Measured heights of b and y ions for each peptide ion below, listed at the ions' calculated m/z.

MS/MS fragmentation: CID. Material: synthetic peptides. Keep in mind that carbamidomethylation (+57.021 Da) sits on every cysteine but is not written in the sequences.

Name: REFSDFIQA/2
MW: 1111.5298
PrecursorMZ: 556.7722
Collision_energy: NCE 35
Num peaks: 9
218.114 140 y2
331.198 30 y3
391.677 30 b6²⁺
448.219 689 b7²⁺
478.266 20 y4
512.248 999 b8²⁺
635.278 30 b5
782.347 240 b6
895.431 450 b7

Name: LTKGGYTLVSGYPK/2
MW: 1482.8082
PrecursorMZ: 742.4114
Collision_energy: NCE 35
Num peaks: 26
244.166 60 y2
343.234 20 b3
382.221 20 y7²⁺
400.255 20 b4
407.229 20 y3
457.277 20 b5
464.250 40 y4
551.282 120 y5
571.298 10 y11²⁺
620.340 90 b6
635.346 999 y12²⁺
650.351 100 y6
669.359 80 b13²⁺
685.869 190 y13²⁺
721.388 50 b7
763.435 60 y7
834.472 50 b8
864.483 160 y8
933.540 80 b9
1020.572 30 b10
1027.546 90 y9
1077.594 20 b11
1084.567 130 y10
1141.589 559 y11
1240.657 180 b12
1269.684 50 y12

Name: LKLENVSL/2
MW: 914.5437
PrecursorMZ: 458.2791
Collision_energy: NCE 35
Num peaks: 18
132.102 70 y1
219.134 649 y2
242.186 250 b2
242.660 50 b4²⁺
299.682 20 b5²⁺
318.202 130 y3
349.216 60 b6²⁺
355.270 50 b3
392.732 589 b7²⁺
401.737 310 y7²⁺
432.245 340 y4
484.313 400 b4
561.288 90 y5
598.356 170 b5
674.372 420 y6
697.424 999 b6
784.456 729 b7
802.467 60 y7

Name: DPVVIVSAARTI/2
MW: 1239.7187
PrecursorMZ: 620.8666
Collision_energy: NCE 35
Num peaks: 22
213.087 40 b2
233.150 370 y2
312.155 210 b3
359.216 30 y7²⁺
389.251 340 y3
411.224 410 b4
460.288 450 y4
465.293 50 y9²⁺
504.795 859 b10²⁺
514.827 70 y10²⁺
524.308 500 b5
531.325 549 y5
555.319 999 b11²⁺
563.353 320 y11²⁺
710.408 370 b7
717.425 470 y7
781.445 180 b8
830.509 639 y8
852.483 340 b9
929.578 190 y9
1008.584 979 b10
1109.631 220 b11

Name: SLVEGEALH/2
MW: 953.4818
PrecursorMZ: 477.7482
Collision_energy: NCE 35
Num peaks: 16
156.077 30 y1
201.123 529 b2
269.161 20 y2
300.192 290 b3
340.198 70 y3
377.690 739 y7²⁺
429.234 280 b4
434.232 40 y8²⁺
469.241 190 y4
486.256 10 b5
526.262 599 y5
615.298 40 b6
655.305 879 y6
686.336 20 b7
754.373 999 y7
799.420 20 b8